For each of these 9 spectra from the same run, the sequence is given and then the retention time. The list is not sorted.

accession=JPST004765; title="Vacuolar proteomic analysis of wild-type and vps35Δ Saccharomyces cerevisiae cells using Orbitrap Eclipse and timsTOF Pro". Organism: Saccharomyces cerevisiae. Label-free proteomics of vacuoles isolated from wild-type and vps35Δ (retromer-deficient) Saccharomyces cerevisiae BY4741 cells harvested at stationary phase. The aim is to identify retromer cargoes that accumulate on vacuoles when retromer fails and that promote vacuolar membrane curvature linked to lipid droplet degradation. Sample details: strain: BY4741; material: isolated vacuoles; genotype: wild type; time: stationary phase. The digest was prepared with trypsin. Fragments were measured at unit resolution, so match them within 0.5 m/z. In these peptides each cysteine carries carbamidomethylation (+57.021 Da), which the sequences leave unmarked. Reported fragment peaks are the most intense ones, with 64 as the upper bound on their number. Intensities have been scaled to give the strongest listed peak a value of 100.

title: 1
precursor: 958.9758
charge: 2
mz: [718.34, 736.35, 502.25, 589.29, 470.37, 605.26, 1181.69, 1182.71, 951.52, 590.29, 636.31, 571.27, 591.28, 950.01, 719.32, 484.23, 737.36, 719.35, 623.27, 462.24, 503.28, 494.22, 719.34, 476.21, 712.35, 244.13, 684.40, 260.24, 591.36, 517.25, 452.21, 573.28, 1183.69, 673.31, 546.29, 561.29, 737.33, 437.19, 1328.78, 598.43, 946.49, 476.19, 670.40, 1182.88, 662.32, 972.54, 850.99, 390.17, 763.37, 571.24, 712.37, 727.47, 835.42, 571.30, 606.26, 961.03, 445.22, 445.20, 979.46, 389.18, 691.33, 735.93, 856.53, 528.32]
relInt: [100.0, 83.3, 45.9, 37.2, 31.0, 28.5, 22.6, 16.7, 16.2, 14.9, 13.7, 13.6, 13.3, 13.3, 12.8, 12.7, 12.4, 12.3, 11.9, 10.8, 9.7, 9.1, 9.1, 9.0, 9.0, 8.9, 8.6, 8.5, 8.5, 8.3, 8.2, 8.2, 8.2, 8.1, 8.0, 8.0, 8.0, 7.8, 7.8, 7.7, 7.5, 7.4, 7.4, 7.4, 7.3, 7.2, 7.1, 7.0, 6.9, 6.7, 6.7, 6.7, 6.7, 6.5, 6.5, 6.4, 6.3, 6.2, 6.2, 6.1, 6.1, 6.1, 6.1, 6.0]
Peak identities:
| m/z | ion |
|---|---|
| 260.24 | y2+ |
| 470.37 | y4+ |
| 598.43 | y5+ |
| 727.47 | y6+ |
| 856.53 | y7+ |
| 1181.69 | y10+ |
| 1328.78 | y11+ |
| 850.99 | y15++ |
| 389.18 | b4+ |
| 502.25 | b5+ |
| 589.29 | b6+ |
| 736.35 | b7+ |
| 946.49 | b9+ |
| 484.23 | b5-H2O+ |
| 571.27 | b6-H2O+ |
| 718.34 | b7-H2O+ |
| 561.29 | a6+ |
| 950.01 | prec-H2O++ |
| 503.28 | b5+ iso1 |
| 590.29 | b6+ iso1 |
| 719.32 | b7-H2O+ iso1 |
| 737.33 | b7+ iso1 |
| 1182.71 | y10+ iso1 |
Proposed peptide: DTGDLSFPIDEEQPILK (0.99)
Elution time: 21.4 minutes

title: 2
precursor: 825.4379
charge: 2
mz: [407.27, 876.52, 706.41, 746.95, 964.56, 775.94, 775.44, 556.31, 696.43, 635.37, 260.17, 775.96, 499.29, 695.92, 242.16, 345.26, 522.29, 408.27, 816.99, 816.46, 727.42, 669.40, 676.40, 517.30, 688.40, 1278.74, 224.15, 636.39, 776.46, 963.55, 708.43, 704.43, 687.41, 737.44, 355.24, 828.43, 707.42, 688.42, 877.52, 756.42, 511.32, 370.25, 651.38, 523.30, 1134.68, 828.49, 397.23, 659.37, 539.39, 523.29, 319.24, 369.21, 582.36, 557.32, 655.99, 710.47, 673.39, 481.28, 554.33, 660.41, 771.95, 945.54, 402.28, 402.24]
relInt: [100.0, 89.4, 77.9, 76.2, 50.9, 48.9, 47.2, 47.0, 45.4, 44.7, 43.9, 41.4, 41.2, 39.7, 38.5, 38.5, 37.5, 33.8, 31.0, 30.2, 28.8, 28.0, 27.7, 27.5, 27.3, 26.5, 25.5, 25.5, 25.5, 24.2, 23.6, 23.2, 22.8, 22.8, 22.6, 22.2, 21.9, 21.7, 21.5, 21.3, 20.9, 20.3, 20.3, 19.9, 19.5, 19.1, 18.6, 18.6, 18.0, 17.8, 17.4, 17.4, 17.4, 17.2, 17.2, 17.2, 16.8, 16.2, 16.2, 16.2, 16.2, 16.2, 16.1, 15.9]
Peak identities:
| m/z | ion |
|---|---|
| 407.27 | y3+ |
| 522.29 | y4+ |
| 635.37 | y5+ |
| 706.41 | y6+ |
| 876.52 | y8+ |
| 963.55 | y9+ |
| 695.92 | y14++ |
| 260.17 | b3+ |
| 517.30 | b6+ |
| 687.41 | b8+ |
| 688.40 | y6-H2O+ |
| 945.54 | y9-H2O+ |
| 242.16 | b3-H2O+ |
| 355.24 | b4-H2O+ |
| 499.29 | b6-H2O+ |
| 556.31 | b7-H2O+ |
| 669.40 | b8-H2O+ |
| 756.42 | b9-H2O+ |
| 345.26 | a4+ |
| 402.28 | a5+ |
| 659.37 | a8+ |
| 816.46 | prec-H2O++ |
| 408.27 | y3+ iso1 |
| 557.32 | b7-H2O+ iso1 |
| 707.42 | y6+ iso1 |
| 877.52 | y8+ iso1 |
Proposed peptide: ASTLGSGLSGIALDPYK (0.99)
Elution time: 19.9 minutes

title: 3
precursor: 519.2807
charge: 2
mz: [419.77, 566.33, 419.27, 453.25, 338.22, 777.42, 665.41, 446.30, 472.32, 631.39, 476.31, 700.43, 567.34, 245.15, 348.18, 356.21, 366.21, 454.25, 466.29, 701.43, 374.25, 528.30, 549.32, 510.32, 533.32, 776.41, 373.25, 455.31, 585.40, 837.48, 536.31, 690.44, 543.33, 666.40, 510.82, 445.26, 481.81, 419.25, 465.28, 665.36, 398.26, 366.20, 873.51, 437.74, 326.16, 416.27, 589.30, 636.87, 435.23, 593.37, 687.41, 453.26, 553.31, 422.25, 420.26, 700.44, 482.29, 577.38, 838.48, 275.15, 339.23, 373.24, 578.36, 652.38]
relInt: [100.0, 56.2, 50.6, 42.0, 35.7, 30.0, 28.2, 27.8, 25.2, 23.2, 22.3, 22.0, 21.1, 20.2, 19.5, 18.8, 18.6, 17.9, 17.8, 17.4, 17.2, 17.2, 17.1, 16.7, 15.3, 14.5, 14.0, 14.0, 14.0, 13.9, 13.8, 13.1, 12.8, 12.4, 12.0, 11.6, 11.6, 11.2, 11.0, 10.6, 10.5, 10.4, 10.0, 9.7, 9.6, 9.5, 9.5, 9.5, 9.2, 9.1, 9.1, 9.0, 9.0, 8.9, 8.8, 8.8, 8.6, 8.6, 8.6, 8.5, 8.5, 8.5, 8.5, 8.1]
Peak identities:
| m/z | ion |
|---|---|
| 245.15 | y2+ |
| 373.25 | y3+ |
| 472.32 | y4+ |
| 585.40 | y5+ |
| 700.43 | y6+ |
| 837.48 | y7+ |
| 419.27 | y7++ |
| 338.22 | b3+ |
| 453.25 | b4+ |
| 566.33 | b5+ |
| 665.41 | b6+ |
| 356.21 | y3-NH3+ |
| 435.23 | b4-H2O+ |
| 873.51 | b8-NH3+ |
| 510.32 | prec-H2O++ |
| 666.40 | b6+ iso1 |
| 838.48 | y7+ iso1 |
Proposed peptide: SLHDIVKPE (0.90)
Elution time: 11.0 minutes

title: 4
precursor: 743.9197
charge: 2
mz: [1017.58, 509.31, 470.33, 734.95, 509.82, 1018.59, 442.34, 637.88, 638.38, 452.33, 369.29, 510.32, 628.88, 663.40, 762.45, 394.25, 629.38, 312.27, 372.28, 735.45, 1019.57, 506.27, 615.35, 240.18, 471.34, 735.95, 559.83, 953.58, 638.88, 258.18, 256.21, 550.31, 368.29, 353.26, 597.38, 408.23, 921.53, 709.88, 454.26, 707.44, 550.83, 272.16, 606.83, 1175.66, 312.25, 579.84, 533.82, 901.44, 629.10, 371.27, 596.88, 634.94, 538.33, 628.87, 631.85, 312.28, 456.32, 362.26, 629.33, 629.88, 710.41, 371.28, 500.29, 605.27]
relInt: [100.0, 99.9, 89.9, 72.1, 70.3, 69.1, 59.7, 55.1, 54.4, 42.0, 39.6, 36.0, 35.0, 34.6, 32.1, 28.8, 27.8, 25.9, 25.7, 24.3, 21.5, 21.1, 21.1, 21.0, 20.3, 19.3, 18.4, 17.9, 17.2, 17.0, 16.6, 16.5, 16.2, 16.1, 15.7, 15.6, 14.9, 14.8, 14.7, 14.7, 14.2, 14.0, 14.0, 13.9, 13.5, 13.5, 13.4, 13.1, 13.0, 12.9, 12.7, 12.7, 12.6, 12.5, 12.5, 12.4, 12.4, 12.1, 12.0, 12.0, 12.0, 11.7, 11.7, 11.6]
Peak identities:
| m/z | ion |
|---|---|
| 550.31 | y4+ |
| 663.40 | y5+ |
| 762.45 | y6+ |
| 1017.58 | y9+ |
| 509.31 | y9++ |
| 559.83 | y10++ |
| 1175.66 | y11+ |
| 637.88 | y12++ |
| 312.27 | b3+ |
| 369.29 | b4+ |
| 470.33 | b5+ |
| 452.33 | b5-H2O+ |
| 707.44 | b8-H2O+ |
| 442.34 | a5+ |
| 734.95 | prec-H2O++ |
| 471.34 | b5+ iso1 |
| 1018.59 | y9+ iso1 |
Proposed peptide: VIVGTPGTVLDLM(+15.99)R (0.99)
Elution time: 19.1 minutes

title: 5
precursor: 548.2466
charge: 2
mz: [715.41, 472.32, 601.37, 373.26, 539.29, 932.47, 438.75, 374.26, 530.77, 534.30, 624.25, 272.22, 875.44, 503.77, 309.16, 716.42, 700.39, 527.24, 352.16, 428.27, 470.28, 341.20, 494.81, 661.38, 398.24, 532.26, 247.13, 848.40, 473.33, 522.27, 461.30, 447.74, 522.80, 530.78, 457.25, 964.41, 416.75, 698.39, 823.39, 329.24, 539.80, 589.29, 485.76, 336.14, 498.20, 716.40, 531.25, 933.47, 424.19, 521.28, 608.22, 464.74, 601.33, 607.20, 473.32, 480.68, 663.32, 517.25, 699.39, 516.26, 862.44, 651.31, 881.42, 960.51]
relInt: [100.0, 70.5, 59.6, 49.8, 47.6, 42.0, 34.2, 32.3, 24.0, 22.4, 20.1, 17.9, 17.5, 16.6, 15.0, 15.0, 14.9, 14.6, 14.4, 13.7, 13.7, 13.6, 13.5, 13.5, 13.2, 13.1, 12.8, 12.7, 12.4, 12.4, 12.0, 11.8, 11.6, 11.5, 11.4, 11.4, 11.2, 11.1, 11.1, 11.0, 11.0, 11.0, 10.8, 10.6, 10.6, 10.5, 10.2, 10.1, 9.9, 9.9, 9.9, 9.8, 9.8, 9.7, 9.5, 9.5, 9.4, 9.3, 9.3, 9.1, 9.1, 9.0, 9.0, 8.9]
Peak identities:
| m/z | ion |
|---|---|
| 272.22 | y2+ |
| 373.26 | y3+ |
| 472.32 | y4+ |
| 601.37 | y5+ |
| 715.41 | y6+ |
| 875.44 | y7+ |
| 932.47 | y8+ |
| 624.25 | b5+ |
| 698.39 | y6-NH3+ |
| 607.20 | b5-NH3+ |
| 539.29 | prec-H2O++ |
| 473.32 | y4+ iso1 |
| 716.40 | y6+ iso1 |
| 933.47 | y8+ iso1 |
Proposed peptide: YGCNEVTPR (0.99)
Elution time: 8.0 minutes

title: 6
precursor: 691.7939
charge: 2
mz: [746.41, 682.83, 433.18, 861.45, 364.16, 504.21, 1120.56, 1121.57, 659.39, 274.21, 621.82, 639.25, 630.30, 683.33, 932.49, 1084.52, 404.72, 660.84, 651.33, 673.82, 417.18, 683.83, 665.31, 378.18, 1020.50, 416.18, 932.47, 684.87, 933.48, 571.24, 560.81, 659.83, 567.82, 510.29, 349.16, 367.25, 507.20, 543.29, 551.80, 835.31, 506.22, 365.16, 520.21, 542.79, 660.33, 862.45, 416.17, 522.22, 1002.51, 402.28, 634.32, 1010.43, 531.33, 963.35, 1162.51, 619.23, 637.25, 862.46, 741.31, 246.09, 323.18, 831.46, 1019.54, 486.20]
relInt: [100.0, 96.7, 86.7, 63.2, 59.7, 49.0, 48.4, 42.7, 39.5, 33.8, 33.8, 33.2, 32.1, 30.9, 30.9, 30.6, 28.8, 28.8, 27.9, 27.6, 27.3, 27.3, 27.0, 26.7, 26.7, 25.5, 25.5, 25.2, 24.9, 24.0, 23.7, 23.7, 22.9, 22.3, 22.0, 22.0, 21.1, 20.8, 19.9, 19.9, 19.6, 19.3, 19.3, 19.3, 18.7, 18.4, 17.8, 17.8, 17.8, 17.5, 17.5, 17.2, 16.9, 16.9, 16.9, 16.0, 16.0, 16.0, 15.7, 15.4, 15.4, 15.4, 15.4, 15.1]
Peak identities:
| m/z | ion |
|---|---|
| 274.21 | y2+ |
| 402.28 | y3+ |
| 531.33 | y4+ |
| 659.39 | y5+ |
| 746.41 | y6+ |
| 861.45 | y7+ |
| 932.49 | y8+ |
| 1019.54 | y9+ |
| 510.29 | y9++ |
| 1120.56 | y10+ |
| 560.81 | y10++ |
| 634.32 | y11++ |
| 364.16 | b3+ |
| 522.22 | b5+ |
| 637.25 | b6+ |
| 1002.51 | y9-NH3+ |
| 433.18 | b4-H2O+ |
| 504.21 | b5-H2O+ |
| 619.23 | b6-H2O+ |
| 835.31 | b8-NH3+ |
| 963.35 | b9-H2O+ |
| 682.83 | prec-H2O++ |
| 365.16 | b3+ iso1 |
| 862.45 | y7+ iso1 |
| 1121.57 | y10+ iso1 |
Proposed peptide: DM(+15.99)TSADSQEQVR (0.99)
Elution time: 6.7 minutes

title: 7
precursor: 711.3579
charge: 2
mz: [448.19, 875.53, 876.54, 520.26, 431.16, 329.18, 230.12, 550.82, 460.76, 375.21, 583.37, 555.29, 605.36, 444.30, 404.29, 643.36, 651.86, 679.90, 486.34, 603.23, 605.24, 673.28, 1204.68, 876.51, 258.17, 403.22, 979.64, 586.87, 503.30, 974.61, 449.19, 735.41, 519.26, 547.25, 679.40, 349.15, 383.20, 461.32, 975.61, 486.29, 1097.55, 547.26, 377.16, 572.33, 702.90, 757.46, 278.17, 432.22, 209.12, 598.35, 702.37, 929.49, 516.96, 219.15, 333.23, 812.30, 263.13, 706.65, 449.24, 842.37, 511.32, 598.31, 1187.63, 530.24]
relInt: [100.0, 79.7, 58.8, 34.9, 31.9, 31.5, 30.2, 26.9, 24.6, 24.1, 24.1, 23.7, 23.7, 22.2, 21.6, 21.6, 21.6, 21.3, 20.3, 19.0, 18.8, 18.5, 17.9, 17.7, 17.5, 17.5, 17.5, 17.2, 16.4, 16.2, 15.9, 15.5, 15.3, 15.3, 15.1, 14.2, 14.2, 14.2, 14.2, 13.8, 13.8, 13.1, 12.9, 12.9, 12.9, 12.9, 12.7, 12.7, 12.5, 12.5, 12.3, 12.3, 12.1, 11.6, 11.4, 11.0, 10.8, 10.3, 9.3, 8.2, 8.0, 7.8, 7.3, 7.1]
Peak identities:
| m/z | ion |
|---|---|
| 404.29 | y4+ |
| 461.32 | y5+ |
| 875.53 | y9+ |
| 974.61 | y10+ |
| 219.15 | b2+ |
| 333.23 | b3+ |
| 448.19 | b4+ |
| 547.25 | b5+ |
| 757.46 | b7+ |
| 1204.68 | b12+ |
| 444.30 | y5-NH3+ |
| 431.16 | b4-NH3+ |
| 530.24 | b5-NH3+ |
| 1187.63 | b12-NH3+ |
| 519.26 | a5+ |
| 702.37 | prec-H2O++ |
| 432.22 | b4-NH3+ iso1 |
| 449.19 | b4+ iso1 |
| 876.51 | y9+ iso1 |
Proposed peptide: AM(+15.99)NDVPLGFGVSAK (0.99)
Elution time: 16.9 minutes

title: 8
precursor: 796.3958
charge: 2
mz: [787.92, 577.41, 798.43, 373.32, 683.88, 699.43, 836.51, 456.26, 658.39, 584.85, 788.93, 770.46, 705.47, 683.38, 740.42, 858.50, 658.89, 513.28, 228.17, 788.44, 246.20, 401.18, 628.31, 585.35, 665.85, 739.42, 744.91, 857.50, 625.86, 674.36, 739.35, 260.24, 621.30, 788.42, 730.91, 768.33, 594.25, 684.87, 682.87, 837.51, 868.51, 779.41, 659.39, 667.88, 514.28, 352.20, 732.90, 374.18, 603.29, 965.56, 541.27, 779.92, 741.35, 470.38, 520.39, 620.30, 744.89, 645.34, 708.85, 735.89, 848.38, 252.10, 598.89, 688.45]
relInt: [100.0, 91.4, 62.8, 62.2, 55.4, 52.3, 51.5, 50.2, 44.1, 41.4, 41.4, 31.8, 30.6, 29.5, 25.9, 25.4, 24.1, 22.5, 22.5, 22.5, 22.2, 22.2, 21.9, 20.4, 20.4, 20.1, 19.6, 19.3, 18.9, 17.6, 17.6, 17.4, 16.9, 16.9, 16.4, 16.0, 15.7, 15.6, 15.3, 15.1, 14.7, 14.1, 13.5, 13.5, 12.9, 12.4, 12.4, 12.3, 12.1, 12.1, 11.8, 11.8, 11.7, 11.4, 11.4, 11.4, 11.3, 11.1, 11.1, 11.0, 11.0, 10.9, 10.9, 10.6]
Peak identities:
| m/z | ion |
|---|---|
| 260.24 | y2+ |
| 373.32 | y3+ |
| 520.39 | y4+ |
| 577.41 | y5+ |
| 705.47 | y6+ |
| 836.51 | y7+ |
| 625.86 | y11++ |
| 682.87 | y12++ |
| 228.17 | b2+ |
| 456.26 | b4+ |
| 513.28 | b5+ |
| 628.31 | b6+ |
| 688.45 | y6-NH3+ |
| 739.35 | b7-NH3+ or y13++ |
| 374.18 | y3+ iso1 |
| 837.51 | y7+ iso1 |
Proposed peptide: NINNGDQMQGFLIK (0.99)
Elution time: 18.0 minutes

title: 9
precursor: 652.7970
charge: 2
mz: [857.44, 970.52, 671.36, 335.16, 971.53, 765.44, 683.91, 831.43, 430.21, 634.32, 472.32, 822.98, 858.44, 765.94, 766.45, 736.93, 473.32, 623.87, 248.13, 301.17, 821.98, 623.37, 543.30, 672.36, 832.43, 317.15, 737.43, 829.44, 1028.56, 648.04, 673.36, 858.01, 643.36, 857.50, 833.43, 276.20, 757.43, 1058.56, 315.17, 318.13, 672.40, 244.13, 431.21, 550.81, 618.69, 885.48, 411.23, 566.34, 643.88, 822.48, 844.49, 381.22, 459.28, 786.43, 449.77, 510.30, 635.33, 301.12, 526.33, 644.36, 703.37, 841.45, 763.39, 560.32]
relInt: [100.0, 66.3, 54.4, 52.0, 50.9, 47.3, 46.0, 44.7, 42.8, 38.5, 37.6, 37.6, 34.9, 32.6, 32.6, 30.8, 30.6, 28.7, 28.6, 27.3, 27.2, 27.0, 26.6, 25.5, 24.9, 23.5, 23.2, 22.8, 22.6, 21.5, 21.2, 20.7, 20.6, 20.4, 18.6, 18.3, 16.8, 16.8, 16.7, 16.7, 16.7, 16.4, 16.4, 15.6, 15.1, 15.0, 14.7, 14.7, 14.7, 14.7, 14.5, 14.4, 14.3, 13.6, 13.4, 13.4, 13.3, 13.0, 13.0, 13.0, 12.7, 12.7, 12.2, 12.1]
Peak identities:
| m/z | ion |
|---|---|
| 248.13 | y2+ |
| 335.16 | y3+ |
| 634.32 | y5+ |
| 301.17 | b2+ |
| 430.21 | b3+ |
| 543.30 | b4+ |
| 671.36 | b5+ |
| 857.44 | b6+ |
| 970.52 | b7+ |
| 317.15 | y3-H2O+ |
| 829.44 | a6+ |
| 643.88 | prec-H2O++ |
| 635.33 | y5+ iso1 |
| 672.36 | b5+ iso1 |
| 971.53 | b7+ iso1 |
Proposed peptide: YHELQWISDN (0.99)
Elution time: 16.7 minutes